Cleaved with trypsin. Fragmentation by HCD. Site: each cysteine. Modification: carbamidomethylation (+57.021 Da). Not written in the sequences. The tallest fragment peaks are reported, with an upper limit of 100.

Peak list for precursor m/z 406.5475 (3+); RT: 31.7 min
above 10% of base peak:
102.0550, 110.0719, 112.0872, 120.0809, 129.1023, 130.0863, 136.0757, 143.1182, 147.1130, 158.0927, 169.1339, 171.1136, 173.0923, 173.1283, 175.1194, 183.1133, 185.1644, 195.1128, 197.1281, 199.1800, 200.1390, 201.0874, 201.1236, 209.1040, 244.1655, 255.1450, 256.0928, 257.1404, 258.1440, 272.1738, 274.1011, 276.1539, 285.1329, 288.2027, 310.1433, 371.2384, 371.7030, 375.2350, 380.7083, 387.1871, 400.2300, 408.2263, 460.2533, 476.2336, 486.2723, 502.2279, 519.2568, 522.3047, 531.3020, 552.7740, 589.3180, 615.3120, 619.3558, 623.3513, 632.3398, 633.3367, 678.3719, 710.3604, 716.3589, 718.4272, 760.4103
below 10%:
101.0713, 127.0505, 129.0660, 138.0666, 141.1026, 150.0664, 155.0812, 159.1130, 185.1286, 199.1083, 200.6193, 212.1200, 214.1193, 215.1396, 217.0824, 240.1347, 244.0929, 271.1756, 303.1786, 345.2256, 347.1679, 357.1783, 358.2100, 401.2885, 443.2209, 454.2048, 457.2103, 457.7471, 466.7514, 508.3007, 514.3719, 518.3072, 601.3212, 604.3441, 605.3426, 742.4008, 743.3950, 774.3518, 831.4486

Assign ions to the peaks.
175.1194: y1; 288.2027: y2; 375.2350: y3; 522.3047: y4; 623.3513: y5; 760.4103: y6; 380.7083: y6++; 831.4486: y7; 466.7514: y8++; 552.7740: y10++; 171.1136: b2; 387.1871: b4; 158.0927: y1-NH3; 271.1756: y2-NH3; 358.2100: y3-NH3; 605.3426: y5-H2O; 742.4008: y6-H2O; 371.7030: y6-H2O++; 457.7471: y8-H2O++; 143.1182: a2; 258.1440: a3; 256.0928: internal-GDT-H2O; 274.1011: internal-GDT; 110.0719: imm(H); 112.0872: imm(R-NH3); 120.0809: imm(F)

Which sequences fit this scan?
LGDTAHTFSLR 0.99

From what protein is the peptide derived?
Centrosomal protein of 95 kDa (CEP95, Q96GE4), residues 184 to 194.

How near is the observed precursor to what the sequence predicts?
The expected m/z is 406.5473, making the error +0.5 ppm.

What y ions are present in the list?
y1, y2, y3, y4, y5, y6, y7, y8 and y10.